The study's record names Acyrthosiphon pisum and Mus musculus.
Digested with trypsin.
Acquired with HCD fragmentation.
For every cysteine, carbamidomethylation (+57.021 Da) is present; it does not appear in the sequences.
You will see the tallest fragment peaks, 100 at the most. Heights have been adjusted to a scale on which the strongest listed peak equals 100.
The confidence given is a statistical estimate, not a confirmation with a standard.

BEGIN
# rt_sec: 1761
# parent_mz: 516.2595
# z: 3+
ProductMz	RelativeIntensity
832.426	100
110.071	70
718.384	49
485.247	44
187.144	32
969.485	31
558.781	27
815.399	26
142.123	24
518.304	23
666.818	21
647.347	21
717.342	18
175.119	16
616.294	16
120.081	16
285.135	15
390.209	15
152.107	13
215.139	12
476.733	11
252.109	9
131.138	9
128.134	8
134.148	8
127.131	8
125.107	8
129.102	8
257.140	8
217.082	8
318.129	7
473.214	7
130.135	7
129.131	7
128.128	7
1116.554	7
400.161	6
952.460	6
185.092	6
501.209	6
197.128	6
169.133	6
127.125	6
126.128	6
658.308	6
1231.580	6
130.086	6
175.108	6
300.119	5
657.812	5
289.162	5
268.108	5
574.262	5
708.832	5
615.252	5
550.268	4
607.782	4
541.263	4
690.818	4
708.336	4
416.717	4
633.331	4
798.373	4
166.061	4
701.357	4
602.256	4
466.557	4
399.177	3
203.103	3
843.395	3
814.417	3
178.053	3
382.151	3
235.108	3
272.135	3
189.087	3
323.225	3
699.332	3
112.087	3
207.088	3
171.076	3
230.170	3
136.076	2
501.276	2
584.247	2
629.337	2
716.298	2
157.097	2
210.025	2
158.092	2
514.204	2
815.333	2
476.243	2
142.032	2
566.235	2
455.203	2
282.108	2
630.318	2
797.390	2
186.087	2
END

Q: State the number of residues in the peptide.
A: 13 residues long.

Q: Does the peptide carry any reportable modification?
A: No modification to report.

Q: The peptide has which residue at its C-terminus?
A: Arginine, symbol R.

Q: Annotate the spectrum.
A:
- y7, 832.43
- imm H, 110.07
- y6, 718.38
- y8^2, 485.25
- a2, 187.14
- y8, 969.49
- y9^2, 558.78
- y7-NH3, 815.40
- y4, 518.30
- y11^2, 666.82
- y5, 647.35
- y12^2, 717.34
- y1, 175.12
- y10^2, 616.29
- imm F, 120.08
- internal-FH, 285.14
- y3, 390.21
- b2, 215.14
- y8-NH3^2, 476.73
- internal-HN, 252.11
- internal-FH-CO, 257.14
- internal-TD, 217.08
- internal-TTD, 318.13
- y9, 1116.55
- internal-DFH, 400.16
- y8-NH3, 952.46
- internal-TT-H2O, 185.09
- internal-TDFH, 501.21
- b2-H2O, 197.13
- y11-NH3^2, 658.31
- y10, 1231.58
- internal-TT-CO, 175.11
- internal-TTD-H2O, 300.12
- y11-H2O^2, 657.81
- y2, 289.16
- y12-NH3^2, 708.83
- y9-NH3^2, 550.27
- y10-NH3^2, 607.78
- y12-H2O^2, 708.34
- y7^2, 416.72
- y6-NH3, 701.36
- internal-FHN, 399.18
- internal-TT, 203.10
- y7-H2O, 814.42
- y2-NH3, 272.14
- internal-TD-CO, 189.09
- imm R-NH3, 112.09
- y4-NH3, 501.28
- y5-H2O, 629.34
- y1-NH3, 158.09
- internal-DFHN, 514.20
- y8-H2O^2, 476.24
- y5-NH3, 630.32
- internal-NA, 186.09

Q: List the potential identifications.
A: LTTDFHNAEKTNR
ID confidence: 0.99